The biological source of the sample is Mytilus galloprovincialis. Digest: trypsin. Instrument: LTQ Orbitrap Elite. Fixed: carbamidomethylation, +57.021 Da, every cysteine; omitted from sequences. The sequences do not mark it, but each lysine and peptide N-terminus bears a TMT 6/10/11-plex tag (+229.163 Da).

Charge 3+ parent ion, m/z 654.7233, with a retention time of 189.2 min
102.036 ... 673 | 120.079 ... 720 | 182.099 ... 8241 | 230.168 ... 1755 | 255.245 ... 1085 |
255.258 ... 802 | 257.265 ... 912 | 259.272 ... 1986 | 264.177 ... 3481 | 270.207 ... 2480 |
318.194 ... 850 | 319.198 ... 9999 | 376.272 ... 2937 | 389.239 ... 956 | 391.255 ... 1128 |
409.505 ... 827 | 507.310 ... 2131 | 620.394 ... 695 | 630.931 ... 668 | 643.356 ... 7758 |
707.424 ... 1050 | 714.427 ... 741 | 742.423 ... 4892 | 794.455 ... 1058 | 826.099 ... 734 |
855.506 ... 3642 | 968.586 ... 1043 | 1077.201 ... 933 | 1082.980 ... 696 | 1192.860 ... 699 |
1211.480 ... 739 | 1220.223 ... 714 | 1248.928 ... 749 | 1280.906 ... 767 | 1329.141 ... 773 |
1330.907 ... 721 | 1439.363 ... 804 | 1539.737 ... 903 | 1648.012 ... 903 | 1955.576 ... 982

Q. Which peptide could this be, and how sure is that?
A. IANDVIIVTSSLMK, probability 99%

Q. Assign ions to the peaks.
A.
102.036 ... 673 ? | 120.079 ... 720 ? | 182.099 ... 8241 ? | 230.168 ... 1755 whole tag | 255.245 ... 1085 ? |
255.258 ... 802 ? | 257.265 ... 912 ? | 259.272 ... 1986 ? | 264.177 ... 3481 ? | 270.207 ... 2480 ? |
318.194 ... 850 ? | 319.198 ... 9999 ? | 376.272 ... 2937 y1 | 389.239 ... 956 ? | 391.255 ... 1128 ? |
409.505 ... 827 ? | 507.310 ... 2131 y2 | 620.394 ... 695 y3 | 630.931 ... 668 ? | 643.356 ... 7758 b4 |
707.424 ... 1050 y4 | 714.427 ... 741 a5 | 742.423 ... 4892 b5 | 794.455 ... 1058 y5 | 826.099 ... 734 ? |
855.506 ... 3642 b6 | 968.586 ... 1043 b7 | 1077.201 ... 933 ? | 1082.980 ... 696 ? | 1192.860 ... 699 ? |
1211.480 ... 739 ? | 1220.223 ... 714 ? | 1248.928 ... 749 ? | 1280.906 ... 767 ? | 1329.141 ... 773 ? |
1330.907 ... 721 ? | 1439.363 ... 804 ? | 1539.737 ... 903 ? | 1648.012 ... 903 ? | 1955.576 ... 982 ?

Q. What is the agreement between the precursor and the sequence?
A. The calculated m/z is 654.7285, so the error is -7.9 ppm.

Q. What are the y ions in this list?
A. y1, y2, y3, y4 and y5.

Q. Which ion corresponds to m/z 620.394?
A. m/z 620.394 is labelled y3, which refers to the last 3 residues (LMK), charge 1+.